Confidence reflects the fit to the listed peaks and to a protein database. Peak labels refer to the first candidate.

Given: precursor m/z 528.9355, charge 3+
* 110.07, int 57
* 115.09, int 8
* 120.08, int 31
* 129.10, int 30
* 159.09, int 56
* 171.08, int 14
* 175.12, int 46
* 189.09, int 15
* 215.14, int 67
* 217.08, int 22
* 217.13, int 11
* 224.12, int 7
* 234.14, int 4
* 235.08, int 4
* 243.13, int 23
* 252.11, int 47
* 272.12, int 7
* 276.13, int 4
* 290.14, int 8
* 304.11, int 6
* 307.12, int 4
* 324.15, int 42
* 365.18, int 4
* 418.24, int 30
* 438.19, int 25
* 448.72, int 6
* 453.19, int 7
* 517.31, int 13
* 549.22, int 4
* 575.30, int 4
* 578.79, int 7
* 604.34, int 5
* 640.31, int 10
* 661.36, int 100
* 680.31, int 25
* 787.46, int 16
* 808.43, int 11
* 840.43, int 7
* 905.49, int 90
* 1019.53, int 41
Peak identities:
| m/z | ion |
|---|---|
| 110.07 | H immonium |
| 120.08 | F immonium |
| 159.09 | W immonium |
| 175.12 | y1 |
| 215.14 | a2 |
| 224.12 | internal HN-CO |
| 243.13 | b2 |
| 252.11 | internal HN |
| 290.14 | y2 |
| 324.15 | internal WH |
| 418.24 | y3 |
| 438.19 | internal WHN |
| 453.19 | internal EWH |
| 517.31 | y4 |
| 578.79 | y10^2 |
| 604.34 | y5 |
| 661.36 | y6 |
| 680.31 | b5 |
| 808.43 | y7 |
| 905.49 | y8 |
| 1019.53 | y9 |
Assignment: LEWHNPFGSVKDR (confidence 0.99)
Modified residues: none; Chemical formula: C72H105N21O20; Precursor mass error: +0.1 ppm; Explained intensity: 80%; Bond coverage: 11 of 12; Organism: Nitrososphaera viennensis; Observed mass: 1583.785 Da

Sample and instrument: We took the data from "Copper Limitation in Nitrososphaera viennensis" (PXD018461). Source organism: Nitrososphaera viennensis EN76. The sample: strain: EN76; material: cells; treatment: copper limitation (TETA chelator); time: 13 days; extract: TRIzol protein extract. Proteolysis: trypsin. The mass spectrometer was Q Exactive Plus. Fragment peaks have been charge-reduced to 1+ wherever their charge could be determined.